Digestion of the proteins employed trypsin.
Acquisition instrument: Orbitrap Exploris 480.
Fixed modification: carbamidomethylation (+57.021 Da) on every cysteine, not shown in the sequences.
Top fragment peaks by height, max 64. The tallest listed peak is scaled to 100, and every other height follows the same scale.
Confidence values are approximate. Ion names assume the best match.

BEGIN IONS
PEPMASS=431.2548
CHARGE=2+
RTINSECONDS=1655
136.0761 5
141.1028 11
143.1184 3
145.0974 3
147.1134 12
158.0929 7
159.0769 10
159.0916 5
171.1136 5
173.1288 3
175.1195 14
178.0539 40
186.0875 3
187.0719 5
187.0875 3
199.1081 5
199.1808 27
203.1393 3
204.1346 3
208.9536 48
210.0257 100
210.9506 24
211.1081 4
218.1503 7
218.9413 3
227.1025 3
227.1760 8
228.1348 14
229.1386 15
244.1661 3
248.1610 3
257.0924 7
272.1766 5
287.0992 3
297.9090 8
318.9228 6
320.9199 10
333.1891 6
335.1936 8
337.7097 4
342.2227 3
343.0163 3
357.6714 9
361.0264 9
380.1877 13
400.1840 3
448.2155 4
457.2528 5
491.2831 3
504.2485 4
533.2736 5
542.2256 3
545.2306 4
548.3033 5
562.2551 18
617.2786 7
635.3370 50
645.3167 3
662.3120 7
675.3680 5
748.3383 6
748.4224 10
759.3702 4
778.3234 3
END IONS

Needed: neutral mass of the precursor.
860.495 Da, i.e. (m/z − 1.00728) × 2.

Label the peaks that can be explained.
- y1 +K, 147.1134
- y2 +T, 248.1610
- y3 +S, 335.1936
- y5 +GV, 491.2831
- y6 +G, 548.3033
- y7 +S, 635.3370
- y8 +L, 748.4224
- b2 +LL, 227.1760
- a2, 199.1808

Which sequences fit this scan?
1. LLSGGVSTK | 0.99

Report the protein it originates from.
EGF-like domain-containing protein (CHLRE_15g635950v5, A0A2K3CWF9), residues 686 to 694.

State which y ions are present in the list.
y1, y2, y3, y5, y6, y7 and y8.

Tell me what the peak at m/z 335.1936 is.
The identity of the m/z 335.1936 peak is y3: the last 3 residues (STK), charge 1+.